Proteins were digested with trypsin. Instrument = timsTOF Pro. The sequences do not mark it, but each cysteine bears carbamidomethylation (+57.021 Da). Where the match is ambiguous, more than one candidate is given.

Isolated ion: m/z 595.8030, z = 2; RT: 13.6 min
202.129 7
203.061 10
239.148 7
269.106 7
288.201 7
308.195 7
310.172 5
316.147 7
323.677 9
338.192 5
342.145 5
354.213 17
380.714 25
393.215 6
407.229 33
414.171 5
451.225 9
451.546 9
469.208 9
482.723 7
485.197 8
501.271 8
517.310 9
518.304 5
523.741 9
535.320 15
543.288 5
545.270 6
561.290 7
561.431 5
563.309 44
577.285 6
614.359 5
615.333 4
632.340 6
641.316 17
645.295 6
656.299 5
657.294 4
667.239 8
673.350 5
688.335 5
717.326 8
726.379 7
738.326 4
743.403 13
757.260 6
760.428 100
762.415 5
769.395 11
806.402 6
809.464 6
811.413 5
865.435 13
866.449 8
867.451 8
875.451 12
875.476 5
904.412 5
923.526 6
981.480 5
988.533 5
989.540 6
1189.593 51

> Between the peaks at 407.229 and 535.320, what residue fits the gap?
Peak-to-peak difference 128.091; matches lysine (K), residue mass 128.095.

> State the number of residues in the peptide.
Number of residues: 10.

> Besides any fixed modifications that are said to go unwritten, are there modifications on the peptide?
None.

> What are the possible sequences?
{"SDLDPQKPYK": "high, 99%"}

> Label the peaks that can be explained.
{"760.428": "y(6)", "407.229": "y(3)", "380.714": "y(6)++", "354.213": "int(PQK)", "535.320": "y(4)", "743.403": "y(6)-NH3", "875.451": "y(7)", "203.061": "b(2)", "517.310": "y(4)-H2O", "323.677": "y(5)-NH3++", "316.147": "b(3)", "989.540": "y(8) isotope", "988.533": "y(8)", "310.172": "y(2)", "543.288": "y(9)-H2O++"}

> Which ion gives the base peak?
m/z 760.428 represents y(6), namely the last 6 residues (PQKPYK), charge 1+.

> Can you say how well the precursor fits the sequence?
Taking 595.8062 as the calculated m/z, the error equals -5.4 ppm.

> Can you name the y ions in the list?
y2, y3, y4, y6, y7 and y8.

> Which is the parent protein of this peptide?
Ig-like domain-containing protein (A0A8C2FGZ3, Cyprinus carpio), residues 77 to 86.